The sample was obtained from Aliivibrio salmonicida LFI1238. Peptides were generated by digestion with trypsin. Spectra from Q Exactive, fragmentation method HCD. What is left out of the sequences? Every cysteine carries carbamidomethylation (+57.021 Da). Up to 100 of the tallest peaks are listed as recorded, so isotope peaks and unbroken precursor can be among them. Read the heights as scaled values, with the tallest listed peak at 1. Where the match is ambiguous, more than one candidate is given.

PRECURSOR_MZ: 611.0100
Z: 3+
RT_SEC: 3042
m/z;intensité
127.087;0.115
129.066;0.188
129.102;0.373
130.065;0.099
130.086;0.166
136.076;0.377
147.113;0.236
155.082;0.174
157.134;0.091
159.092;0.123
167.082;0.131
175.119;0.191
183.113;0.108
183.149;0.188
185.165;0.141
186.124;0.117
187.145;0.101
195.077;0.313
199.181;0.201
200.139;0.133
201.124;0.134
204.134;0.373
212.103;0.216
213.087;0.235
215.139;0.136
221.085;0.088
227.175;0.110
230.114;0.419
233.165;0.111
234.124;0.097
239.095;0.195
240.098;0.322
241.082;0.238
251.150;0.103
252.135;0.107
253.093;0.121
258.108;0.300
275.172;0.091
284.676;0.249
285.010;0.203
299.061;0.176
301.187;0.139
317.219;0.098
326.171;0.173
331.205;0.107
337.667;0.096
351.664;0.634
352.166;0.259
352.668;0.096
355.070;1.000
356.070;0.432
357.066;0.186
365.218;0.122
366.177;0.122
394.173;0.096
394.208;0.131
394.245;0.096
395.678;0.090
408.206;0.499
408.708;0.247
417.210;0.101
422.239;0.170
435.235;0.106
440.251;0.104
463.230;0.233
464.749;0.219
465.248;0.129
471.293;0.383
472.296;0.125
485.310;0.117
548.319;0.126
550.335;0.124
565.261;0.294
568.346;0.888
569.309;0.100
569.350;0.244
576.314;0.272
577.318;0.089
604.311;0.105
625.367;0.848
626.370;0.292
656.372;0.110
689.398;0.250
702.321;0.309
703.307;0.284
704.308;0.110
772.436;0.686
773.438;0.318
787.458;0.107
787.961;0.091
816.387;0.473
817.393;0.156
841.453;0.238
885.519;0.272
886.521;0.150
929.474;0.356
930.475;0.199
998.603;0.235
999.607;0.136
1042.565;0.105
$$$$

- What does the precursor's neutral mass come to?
  It is 1830.008 Da, since (m/z − 1.00728) × 3 gives that value.

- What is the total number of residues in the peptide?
  The peptide has 17 residues.

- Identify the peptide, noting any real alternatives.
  {"QEPLDHLLIFGPPGLGK": "confident"}

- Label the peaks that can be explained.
  * 147.113 = y1
* 204.134 = y2
* 317.219 = y3
* 471.293 = y5
* 568.346 = y6
* 284.676 = y6²⁺
* 625.367 = y7
* 772.436 = y8
* 885.519 = y9
* 998.603 = y10
* 787.458 = y15²⁺
* 258.108 = b2
* 417.210 = b7²⁺
* 129.102 = y1-H2O
* 130.086 = y1-NH3
* 186.124 = y2-H2O
* 240.098 = b2-H2O
* 241.082 = b2-NH3
* 565.261 = b5-H2O
* 702.321 = b6-H2O
* 703.307 = b6-NH3
* 351.664 = b6-H2O²⁺
* 816.387 = b7-NH3
* 408.206 = b7-H2O²⁺
* 929.474 = b8-NH3
* 464.749 = b8-H2O²⁺
* 1042.565 = b9-NH3
* 230.114 = a2
* 127.087 = internal GP-CO
* 155.082 = internal GP
* 199.181 = internal LL-CO
* 227.175 = internal LL
* 251.150 = internal HL
* 252.135 = internal GPP
* 253.093 = internal DH
* 326.171 = internal PLD
* 365.218 = internal PPGL
* 366.177 = internal LDH
* 422.239 = internal PPGLG
* 463.230 = internal PLDH
* 576.314 = internal PLDHL
* 689.398 = internal PLDHLL
* 352.166 = b6-H2O²⁺ iso1
* 352.668 = b6-H2O²⁺ iso2
* 408.708 = b7-H2O²⁺ iso1
* 465.248 = b8-H2O²⁺ iso1
* 472.296 = y5 iso1
* 569.350 = y6 iso1
* 577.318 = internal PLDHL iso1
* 626.370 = y7 iso1
* 704.308 = b6-NH3 iso1
* 773.438 = y8 iso1
* 787.961 = y15²⁺ iso1
* 817.393 = b7-NH3 iso1
* 886.521 = y9 iso1
* 930.475 = b8-NH3 iso1
* 999.607 = y10 iso1

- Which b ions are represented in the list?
  b2 and b7.